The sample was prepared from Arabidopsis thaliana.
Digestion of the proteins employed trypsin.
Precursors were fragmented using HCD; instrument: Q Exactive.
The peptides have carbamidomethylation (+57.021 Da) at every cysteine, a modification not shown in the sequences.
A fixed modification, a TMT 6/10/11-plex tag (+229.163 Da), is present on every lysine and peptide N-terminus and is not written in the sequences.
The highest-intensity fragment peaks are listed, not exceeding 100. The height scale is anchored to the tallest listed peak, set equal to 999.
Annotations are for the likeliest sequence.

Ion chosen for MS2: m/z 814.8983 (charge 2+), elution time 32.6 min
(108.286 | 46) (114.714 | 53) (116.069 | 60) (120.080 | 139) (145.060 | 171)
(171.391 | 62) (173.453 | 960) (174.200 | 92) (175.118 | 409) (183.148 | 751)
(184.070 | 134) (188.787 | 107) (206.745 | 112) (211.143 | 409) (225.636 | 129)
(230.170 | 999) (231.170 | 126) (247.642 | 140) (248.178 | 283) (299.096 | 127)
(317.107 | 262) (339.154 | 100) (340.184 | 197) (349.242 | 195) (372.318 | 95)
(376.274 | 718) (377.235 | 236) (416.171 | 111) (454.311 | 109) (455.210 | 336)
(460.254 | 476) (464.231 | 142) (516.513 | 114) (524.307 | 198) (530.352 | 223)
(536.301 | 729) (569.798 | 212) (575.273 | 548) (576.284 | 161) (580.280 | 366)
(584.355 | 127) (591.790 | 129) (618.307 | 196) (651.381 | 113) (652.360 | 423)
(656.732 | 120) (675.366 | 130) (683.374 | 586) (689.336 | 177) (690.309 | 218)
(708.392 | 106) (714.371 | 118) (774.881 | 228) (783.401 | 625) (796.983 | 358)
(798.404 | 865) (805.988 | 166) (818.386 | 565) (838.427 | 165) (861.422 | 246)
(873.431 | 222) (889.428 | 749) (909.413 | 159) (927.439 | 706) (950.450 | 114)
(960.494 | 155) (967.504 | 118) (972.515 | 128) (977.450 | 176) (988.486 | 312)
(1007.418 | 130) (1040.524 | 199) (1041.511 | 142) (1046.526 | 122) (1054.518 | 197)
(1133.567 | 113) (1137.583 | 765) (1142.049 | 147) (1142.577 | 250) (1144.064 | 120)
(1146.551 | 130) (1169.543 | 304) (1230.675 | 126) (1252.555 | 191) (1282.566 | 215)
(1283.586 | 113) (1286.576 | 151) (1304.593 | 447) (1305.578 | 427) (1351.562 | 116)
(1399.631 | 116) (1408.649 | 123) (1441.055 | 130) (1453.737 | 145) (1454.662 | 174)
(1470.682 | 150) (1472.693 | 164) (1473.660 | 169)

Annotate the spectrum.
{"y1": 175.12, "y4": 460.25, "y5": 575.27, "y6": 690.31, "y8": 977.45, "y10": 1252.56, "b1": 377.24, "b2": 524.31, "b3": 652.36, "b6": 1054.52, "b7": 1169.54, "b10": 1454.66, "a1": 349.24, "imm(F)": 120.08, "intact tag": 230.17, "intact tag M+1": 231.17}

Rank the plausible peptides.
FFQWTN[Deamidated]DVADR - 99%